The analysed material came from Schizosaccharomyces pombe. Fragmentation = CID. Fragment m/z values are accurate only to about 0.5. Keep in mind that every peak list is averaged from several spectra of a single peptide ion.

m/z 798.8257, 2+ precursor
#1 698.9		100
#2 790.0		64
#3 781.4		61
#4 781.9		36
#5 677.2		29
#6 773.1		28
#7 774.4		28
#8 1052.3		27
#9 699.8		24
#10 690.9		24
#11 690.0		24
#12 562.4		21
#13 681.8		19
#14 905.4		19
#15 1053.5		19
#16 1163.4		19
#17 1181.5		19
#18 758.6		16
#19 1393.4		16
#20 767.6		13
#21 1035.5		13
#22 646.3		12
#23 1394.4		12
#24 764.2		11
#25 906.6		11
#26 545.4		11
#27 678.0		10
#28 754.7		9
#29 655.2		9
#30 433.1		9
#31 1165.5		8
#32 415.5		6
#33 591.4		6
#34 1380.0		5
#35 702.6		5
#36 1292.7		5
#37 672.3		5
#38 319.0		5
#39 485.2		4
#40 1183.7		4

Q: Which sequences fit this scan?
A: {"SLSQEM(+15.99)NNDENDGK": "99%"}

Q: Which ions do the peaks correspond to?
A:
y3	319.0
y4	433.1
y5	562.4
y6	677.2
y8	905.4
y9	1052.3
y10	1181.5
y10++	591.4
y11++	655.2
y12++	698.9
b5	545.4
b9	1035.5
b12	1393.4
y7-NH3	774.4
y10-H2O	1163.4
y11-NH3	1292.7
y11-H2O++	646.3
y12-H2O++	690.0
prec-H2O++	790.0
y8 iso1	906.6
y9 iso1	1053.5
b12 iso1	1394.4

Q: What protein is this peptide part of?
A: Lysine-specific histone demethylase 2 (lsd2, Q10135), residues 885 to 898.

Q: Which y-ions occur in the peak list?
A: y3, y4, y5, y6, y8, y9, y10, y11 and y12.

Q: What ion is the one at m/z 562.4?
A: That peak, m/z 562.4, is y5: the last 5 residues (ENDGK), charge 1+.